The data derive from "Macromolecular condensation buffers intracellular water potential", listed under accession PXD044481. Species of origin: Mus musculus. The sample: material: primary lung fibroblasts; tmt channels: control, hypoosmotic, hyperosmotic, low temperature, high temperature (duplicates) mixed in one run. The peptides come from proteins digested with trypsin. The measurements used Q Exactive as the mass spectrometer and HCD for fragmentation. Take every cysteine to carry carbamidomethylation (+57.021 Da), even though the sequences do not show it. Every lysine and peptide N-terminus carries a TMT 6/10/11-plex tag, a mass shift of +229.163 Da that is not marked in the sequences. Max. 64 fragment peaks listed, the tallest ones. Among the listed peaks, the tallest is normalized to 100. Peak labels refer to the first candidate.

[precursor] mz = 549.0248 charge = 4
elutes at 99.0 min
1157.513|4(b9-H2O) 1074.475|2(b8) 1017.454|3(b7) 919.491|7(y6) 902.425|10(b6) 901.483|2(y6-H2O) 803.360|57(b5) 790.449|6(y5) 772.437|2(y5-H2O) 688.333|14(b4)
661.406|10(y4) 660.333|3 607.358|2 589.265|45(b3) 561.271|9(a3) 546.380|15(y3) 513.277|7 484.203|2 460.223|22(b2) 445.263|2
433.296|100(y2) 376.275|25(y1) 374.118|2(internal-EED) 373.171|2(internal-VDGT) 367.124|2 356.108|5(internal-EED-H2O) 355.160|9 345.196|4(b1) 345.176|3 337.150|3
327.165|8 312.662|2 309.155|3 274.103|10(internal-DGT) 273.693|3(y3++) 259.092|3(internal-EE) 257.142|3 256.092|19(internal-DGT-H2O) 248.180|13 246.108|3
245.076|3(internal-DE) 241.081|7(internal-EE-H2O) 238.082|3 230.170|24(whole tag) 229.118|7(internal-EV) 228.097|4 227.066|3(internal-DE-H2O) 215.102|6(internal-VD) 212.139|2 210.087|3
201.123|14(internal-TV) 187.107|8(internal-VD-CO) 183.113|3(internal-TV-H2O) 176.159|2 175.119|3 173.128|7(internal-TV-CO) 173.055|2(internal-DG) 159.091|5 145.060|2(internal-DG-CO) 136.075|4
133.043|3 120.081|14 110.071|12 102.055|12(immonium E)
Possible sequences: {"DDEVDVDGTVEEDLGK": "99%"}
PTMs: only the fixed ones; Molecular formula: C86[13C]8H151N19[15N]2O38; Precursor mass error: -1.7 ppm; Matched intensity: 80%; Backbone bonds with an ion: 14 of 15; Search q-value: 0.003; Protein: Endoplasmin (Hsp90b1, P08113); Location: 22-37